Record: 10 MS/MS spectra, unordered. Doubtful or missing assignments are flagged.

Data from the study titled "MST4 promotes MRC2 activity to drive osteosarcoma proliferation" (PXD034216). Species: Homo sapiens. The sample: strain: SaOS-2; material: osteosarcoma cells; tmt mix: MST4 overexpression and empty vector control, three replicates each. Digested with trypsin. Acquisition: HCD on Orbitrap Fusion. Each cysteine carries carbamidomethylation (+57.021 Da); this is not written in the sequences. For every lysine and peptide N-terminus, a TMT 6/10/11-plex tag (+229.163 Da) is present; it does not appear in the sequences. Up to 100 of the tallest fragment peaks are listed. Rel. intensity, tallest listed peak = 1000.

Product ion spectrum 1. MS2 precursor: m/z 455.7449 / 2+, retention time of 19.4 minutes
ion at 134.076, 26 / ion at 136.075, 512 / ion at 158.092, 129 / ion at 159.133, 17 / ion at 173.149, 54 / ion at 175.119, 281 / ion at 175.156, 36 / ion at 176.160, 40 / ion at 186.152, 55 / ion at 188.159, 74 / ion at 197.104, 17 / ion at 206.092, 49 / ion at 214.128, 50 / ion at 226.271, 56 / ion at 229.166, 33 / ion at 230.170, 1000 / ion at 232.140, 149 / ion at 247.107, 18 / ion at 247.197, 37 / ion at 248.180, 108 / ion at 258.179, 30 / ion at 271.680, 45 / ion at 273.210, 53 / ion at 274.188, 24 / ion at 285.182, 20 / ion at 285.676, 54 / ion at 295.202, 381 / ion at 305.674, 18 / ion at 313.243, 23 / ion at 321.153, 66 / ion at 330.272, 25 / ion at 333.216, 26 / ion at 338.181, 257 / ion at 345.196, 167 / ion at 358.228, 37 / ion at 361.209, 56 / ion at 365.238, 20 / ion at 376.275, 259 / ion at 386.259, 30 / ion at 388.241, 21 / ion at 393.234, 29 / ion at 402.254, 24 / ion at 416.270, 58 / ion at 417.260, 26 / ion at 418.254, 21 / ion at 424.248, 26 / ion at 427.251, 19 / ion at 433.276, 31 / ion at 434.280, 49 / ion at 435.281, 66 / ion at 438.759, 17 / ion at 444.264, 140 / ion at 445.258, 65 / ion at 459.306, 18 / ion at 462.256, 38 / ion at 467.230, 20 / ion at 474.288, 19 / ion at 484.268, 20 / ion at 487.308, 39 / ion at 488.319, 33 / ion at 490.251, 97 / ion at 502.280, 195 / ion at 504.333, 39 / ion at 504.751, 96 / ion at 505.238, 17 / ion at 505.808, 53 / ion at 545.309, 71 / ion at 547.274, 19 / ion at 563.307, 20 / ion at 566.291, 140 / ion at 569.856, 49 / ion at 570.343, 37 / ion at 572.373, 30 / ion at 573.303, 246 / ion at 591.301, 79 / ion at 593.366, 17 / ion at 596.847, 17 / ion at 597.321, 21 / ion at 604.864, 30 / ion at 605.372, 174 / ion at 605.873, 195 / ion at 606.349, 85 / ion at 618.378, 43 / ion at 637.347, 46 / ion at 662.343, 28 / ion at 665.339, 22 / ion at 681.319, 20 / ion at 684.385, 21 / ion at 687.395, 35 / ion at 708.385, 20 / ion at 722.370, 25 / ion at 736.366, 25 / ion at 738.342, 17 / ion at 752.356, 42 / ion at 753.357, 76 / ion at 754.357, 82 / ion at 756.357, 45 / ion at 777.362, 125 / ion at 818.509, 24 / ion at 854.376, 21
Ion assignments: -
What it could be: unassigned
Precursor neutral mass: 909.475 Da

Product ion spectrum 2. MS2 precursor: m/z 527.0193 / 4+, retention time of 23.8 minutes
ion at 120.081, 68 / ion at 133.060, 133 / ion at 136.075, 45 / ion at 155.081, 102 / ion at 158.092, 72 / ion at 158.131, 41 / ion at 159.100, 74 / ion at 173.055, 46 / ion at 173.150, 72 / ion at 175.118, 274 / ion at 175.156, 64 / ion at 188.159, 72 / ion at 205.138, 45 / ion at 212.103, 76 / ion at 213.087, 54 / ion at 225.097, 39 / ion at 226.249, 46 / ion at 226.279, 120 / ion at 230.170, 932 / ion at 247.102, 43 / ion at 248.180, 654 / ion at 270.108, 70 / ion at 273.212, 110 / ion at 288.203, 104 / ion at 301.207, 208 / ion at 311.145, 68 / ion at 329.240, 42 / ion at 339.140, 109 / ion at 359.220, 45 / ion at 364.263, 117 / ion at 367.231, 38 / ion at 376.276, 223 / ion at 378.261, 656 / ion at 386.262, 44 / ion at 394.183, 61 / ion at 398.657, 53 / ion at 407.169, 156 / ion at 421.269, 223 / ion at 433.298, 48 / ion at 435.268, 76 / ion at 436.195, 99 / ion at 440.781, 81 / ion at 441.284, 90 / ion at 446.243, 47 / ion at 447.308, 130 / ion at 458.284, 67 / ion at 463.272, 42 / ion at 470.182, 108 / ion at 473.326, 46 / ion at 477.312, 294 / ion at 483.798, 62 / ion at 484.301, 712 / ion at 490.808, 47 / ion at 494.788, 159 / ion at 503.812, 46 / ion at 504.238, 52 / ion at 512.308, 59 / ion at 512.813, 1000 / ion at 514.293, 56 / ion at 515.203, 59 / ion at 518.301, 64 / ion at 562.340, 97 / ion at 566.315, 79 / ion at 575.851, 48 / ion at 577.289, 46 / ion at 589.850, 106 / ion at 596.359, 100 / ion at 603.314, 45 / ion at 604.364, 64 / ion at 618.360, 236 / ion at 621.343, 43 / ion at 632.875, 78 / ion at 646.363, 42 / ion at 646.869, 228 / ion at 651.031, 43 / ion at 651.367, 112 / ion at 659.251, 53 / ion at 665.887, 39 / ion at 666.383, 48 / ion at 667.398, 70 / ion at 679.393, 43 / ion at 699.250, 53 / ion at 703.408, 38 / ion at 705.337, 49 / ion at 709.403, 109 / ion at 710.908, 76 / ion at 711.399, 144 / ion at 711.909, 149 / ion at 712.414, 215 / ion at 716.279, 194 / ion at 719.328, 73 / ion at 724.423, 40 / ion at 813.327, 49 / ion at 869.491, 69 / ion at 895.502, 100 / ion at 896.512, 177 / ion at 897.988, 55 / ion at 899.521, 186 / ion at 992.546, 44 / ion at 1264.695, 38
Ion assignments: -
What it could be: no peptide assigned
Precursor neutral mass: 2104.048 Da

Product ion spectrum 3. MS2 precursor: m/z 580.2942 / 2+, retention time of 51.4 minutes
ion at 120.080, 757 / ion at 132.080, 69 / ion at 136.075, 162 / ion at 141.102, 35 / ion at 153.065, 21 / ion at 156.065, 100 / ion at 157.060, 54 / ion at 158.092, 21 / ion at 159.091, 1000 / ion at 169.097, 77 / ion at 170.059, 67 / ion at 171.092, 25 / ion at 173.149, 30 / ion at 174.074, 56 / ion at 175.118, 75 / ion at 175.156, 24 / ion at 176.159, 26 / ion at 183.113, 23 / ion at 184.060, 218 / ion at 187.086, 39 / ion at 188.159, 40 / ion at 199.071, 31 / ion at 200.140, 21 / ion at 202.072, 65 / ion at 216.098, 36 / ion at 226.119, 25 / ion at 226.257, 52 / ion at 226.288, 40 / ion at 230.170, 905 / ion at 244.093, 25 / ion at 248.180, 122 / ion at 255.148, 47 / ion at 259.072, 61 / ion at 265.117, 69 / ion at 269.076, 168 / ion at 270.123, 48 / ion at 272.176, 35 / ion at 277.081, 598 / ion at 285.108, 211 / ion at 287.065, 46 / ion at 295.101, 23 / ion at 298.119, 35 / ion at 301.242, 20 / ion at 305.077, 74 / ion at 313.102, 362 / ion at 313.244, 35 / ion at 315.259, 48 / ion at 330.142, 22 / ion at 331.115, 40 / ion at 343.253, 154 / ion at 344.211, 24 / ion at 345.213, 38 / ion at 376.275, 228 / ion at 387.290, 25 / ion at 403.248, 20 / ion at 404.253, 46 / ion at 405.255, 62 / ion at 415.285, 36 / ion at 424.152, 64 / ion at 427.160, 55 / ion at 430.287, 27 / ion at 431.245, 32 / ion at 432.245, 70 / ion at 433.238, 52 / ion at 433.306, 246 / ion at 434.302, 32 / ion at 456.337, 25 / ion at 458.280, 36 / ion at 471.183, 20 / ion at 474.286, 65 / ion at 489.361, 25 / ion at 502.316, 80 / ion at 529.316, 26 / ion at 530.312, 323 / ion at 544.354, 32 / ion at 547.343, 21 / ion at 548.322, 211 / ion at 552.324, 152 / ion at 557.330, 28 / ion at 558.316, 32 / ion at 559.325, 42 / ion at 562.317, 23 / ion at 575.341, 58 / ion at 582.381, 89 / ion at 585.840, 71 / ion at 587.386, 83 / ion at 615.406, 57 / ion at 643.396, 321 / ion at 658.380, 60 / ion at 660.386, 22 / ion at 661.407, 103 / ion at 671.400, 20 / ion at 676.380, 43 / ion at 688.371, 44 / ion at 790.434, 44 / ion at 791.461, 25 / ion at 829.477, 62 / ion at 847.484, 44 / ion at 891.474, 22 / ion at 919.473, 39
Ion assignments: -
What it could be: no reliable match
Precursor neutral mass: 1158.574 Da

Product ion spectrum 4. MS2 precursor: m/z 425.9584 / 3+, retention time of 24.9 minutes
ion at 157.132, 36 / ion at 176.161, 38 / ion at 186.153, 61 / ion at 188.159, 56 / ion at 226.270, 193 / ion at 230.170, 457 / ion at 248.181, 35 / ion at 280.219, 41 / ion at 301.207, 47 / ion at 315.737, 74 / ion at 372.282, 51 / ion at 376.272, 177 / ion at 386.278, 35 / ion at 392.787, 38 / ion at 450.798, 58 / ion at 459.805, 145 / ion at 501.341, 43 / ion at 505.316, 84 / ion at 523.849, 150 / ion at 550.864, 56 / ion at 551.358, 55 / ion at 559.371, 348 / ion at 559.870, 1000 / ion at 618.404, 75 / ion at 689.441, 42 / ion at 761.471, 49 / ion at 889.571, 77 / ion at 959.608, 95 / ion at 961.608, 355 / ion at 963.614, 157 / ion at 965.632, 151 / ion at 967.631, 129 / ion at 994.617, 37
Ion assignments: -
What it could be: unassigned
Precursor neutral mass: 1274.853 Da

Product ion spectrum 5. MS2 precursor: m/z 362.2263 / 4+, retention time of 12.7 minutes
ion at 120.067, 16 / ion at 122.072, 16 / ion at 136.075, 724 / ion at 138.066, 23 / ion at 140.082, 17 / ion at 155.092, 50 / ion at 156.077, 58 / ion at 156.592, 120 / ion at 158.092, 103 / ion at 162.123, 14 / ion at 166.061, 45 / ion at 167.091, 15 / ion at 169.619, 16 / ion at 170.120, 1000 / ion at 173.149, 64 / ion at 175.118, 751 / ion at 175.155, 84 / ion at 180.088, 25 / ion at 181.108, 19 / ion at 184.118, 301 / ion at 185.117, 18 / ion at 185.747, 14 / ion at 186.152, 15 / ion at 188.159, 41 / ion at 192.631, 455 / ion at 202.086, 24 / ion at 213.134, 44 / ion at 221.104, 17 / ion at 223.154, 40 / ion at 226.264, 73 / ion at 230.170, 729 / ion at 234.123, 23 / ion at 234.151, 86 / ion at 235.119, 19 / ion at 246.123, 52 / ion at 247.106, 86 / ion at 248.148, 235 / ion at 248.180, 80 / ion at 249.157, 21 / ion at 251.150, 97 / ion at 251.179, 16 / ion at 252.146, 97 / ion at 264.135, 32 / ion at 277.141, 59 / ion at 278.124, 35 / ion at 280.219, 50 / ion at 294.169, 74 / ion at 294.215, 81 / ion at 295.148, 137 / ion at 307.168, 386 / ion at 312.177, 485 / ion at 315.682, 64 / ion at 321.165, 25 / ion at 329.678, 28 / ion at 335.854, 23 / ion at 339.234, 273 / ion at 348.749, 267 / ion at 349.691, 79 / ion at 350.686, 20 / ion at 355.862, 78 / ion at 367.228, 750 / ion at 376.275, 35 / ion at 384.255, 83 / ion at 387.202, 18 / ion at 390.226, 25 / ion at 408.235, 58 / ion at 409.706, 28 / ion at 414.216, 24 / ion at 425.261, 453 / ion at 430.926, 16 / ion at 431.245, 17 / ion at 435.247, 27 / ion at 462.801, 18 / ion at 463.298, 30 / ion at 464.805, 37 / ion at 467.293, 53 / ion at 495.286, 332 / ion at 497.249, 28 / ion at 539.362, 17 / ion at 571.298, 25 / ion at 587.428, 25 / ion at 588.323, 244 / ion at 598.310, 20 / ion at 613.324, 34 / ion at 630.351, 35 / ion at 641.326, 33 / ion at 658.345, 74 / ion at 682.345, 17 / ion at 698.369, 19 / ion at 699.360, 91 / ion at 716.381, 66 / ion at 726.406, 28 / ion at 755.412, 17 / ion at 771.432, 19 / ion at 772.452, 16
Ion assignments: -
What it could be: unassigned
Precursor neutral mass: 1444.876 Da

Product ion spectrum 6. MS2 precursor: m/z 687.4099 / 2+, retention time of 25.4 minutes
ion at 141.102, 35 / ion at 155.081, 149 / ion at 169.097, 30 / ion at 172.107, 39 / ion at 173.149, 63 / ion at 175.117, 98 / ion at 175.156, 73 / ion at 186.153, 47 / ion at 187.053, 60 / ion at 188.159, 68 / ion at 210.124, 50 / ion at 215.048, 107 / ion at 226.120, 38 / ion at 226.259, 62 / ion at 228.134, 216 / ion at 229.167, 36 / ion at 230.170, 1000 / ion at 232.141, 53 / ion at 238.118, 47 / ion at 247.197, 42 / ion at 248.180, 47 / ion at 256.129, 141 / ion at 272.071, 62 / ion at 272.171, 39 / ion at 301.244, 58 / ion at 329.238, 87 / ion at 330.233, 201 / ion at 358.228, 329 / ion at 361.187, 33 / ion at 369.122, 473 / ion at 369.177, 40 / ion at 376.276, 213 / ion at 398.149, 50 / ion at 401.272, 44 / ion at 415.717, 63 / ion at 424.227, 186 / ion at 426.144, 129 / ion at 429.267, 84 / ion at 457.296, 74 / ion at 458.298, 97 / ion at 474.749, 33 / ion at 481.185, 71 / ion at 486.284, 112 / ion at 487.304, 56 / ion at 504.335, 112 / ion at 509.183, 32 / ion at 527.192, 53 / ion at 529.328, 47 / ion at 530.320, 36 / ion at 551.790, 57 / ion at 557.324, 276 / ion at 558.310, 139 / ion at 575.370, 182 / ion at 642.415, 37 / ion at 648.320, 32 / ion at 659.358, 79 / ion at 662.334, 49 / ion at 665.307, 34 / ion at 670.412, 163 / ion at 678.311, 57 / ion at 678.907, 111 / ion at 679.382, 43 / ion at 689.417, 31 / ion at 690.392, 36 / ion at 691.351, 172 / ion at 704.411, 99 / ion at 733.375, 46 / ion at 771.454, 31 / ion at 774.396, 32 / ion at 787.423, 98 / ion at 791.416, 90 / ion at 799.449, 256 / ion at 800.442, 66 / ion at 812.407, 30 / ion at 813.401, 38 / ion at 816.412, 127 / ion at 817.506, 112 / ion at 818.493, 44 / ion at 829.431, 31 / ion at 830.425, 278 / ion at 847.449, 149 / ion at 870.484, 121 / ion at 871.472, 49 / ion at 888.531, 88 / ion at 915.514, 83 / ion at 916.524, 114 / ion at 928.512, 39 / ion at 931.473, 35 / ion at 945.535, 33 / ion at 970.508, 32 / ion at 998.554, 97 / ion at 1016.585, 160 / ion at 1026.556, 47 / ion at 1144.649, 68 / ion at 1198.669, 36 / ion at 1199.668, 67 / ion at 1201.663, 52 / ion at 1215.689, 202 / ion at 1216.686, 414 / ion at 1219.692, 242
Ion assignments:
230.17  intact tag
330.23  a1
358.23  b1
376.28  y1
458.30  a2
486.28  b2
487.30  y2-NH3
504.34  y2
529.33  a3
557.32  b3
575.37  y3
642.42  a4
670.41  b4
704.41  y4
771.45  a5
799.45  b5
817.51  y5
870.48  b6
888.53  y6
998.55  b7
1016.59  y7
What it could be:
1. QQALEAQK | very likely, 95%
Modified residues: only the fixed ones | Monoisotopic mass: 1372.8080 Da | Error: -2.0 ppm | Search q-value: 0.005 | Species: Homo sapiens | Precursor neutral mass: 1372.805 Da

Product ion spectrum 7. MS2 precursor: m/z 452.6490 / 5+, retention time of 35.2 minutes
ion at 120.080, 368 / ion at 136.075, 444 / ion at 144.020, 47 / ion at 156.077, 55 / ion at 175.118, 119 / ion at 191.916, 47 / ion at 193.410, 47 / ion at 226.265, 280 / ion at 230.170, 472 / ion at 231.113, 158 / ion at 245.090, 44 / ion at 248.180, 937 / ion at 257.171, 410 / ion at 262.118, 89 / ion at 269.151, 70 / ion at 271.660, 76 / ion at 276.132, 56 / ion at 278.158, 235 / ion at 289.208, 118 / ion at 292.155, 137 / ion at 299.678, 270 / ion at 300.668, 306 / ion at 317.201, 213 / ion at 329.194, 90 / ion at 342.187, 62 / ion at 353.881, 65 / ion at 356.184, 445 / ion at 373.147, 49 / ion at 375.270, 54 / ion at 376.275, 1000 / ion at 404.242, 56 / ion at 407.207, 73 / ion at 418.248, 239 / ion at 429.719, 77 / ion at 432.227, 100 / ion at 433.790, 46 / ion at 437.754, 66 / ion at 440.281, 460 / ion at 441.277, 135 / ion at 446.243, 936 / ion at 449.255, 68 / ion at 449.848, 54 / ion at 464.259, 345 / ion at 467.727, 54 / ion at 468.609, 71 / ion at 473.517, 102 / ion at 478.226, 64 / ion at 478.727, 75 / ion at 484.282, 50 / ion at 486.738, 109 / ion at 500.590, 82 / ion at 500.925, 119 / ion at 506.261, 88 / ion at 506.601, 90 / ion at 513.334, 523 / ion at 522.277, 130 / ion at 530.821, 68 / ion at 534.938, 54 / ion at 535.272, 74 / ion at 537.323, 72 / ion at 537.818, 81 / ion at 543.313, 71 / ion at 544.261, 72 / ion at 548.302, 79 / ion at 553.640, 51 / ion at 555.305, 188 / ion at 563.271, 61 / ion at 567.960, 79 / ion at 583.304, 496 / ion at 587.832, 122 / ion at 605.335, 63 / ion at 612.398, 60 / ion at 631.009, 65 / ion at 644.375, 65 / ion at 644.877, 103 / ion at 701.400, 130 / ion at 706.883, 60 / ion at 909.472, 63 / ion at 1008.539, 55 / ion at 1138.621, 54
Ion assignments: -
What it could be: none found
Precursor neutral mass: 2258.209 Da

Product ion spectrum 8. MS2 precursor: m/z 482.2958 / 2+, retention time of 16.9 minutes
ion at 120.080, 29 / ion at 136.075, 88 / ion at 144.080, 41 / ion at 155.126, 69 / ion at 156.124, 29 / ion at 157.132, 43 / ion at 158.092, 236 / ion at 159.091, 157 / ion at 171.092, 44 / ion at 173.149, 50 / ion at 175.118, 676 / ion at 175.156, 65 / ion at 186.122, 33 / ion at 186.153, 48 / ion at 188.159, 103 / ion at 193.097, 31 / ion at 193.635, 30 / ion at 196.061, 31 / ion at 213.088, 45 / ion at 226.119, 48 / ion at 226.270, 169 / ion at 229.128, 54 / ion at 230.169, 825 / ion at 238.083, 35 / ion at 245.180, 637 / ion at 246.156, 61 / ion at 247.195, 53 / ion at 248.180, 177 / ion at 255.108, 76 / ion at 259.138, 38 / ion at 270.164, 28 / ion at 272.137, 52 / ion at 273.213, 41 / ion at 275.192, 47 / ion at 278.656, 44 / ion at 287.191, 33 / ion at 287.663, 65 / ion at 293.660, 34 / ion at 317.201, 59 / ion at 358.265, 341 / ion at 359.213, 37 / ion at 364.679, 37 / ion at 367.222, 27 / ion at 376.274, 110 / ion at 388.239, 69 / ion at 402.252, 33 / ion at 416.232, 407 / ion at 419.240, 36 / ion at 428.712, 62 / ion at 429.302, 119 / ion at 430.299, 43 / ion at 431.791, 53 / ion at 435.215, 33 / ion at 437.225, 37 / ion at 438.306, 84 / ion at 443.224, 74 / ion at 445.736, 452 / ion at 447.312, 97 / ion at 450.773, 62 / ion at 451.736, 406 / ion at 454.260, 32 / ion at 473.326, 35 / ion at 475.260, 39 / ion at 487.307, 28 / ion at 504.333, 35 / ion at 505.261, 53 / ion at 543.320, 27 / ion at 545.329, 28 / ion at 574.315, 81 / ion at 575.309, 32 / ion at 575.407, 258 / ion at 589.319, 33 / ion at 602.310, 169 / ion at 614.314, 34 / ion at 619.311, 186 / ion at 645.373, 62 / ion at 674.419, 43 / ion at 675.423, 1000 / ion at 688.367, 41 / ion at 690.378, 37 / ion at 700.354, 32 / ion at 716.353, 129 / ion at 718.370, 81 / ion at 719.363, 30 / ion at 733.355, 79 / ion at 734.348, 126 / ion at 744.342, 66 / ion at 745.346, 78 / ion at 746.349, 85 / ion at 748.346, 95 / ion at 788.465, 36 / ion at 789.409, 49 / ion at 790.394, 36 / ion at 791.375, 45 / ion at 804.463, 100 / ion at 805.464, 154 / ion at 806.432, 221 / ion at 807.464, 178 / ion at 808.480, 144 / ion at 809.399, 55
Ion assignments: -
What it could be: unassigned
Precursor neutral mass: 962.577 Da

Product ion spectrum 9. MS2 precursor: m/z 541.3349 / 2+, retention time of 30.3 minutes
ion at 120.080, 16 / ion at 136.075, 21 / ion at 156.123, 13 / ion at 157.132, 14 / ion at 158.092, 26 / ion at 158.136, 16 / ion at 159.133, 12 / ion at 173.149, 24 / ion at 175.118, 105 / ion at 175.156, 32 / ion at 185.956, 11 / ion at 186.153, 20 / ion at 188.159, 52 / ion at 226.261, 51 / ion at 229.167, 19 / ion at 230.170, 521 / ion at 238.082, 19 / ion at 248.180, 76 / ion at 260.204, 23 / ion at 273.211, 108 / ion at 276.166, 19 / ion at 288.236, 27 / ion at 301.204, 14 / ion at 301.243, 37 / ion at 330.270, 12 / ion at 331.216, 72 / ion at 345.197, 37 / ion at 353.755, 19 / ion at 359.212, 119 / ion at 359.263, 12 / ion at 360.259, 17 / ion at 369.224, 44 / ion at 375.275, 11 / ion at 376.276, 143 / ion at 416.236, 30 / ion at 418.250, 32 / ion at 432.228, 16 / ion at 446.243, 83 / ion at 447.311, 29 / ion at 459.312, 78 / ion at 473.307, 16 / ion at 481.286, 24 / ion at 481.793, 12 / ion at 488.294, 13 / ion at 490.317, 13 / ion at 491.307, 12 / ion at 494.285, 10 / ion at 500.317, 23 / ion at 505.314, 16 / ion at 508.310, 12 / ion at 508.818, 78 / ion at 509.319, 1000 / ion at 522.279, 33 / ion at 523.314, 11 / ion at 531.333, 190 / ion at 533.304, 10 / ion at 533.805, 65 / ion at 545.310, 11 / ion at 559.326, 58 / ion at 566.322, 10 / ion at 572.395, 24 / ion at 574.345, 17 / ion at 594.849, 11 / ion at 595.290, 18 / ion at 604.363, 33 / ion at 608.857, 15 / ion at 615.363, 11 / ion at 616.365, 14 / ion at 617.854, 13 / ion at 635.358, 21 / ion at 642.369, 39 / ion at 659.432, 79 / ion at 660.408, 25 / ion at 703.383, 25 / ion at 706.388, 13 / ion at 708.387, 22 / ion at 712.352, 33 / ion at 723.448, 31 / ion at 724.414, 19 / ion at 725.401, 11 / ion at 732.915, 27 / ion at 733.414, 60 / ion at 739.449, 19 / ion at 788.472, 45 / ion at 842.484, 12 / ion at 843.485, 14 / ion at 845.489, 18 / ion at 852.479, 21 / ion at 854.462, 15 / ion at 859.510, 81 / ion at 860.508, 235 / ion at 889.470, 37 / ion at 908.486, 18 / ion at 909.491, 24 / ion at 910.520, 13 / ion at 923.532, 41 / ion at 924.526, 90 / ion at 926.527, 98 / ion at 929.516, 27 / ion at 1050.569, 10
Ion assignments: -
What it could be: no peptide assigned
Precursor neutral mass: 1080.655 Da

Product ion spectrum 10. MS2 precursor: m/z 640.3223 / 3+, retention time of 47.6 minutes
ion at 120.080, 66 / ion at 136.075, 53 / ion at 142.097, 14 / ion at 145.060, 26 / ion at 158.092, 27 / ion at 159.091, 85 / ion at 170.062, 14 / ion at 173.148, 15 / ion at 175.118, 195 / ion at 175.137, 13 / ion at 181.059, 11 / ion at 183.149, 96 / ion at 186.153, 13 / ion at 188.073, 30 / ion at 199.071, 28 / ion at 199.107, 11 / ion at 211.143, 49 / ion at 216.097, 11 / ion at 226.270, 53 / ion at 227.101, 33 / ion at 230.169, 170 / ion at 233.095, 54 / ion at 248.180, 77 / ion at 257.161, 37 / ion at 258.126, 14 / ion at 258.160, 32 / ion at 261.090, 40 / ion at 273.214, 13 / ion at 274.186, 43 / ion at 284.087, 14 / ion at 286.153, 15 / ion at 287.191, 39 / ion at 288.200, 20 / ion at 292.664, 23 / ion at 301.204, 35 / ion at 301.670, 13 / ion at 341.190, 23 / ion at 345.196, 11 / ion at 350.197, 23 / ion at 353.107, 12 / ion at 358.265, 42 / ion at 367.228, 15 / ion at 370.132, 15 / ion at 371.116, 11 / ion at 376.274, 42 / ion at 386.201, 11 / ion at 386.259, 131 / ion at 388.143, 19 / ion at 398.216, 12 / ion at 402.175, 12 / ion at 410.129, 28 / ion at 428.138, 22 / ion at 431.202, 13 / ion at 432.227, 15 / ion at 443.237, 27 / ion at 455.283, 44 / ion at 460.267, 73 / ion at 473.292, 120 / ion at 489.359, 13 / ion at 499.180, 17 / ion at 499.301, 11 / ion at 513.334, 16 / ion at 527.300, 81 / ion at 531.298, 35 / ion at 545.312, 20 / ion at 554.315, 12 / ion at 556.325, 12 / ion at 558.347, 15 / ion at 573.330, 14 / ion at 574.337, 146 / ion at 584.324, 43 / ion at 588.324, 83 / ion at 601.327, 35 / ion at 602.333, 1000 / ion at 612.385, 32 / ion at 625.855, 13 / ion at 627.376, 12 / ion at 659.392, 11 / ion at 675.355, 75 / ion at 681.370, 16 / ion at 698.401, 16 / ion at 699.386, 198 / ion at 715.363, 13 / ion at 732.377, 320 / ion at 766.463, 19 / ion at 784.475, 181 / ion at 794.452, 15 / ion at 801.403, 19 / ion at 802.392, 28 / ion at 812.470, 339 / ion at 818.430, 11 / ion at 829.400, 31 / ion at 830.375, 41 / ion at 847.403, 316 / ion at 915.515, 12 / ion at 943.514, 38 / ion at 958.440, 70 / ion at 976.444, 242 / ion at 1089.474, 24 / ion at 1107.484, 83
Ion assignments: -
What it could be: no reliable match
Precursor neutral mass: 1917.945 Da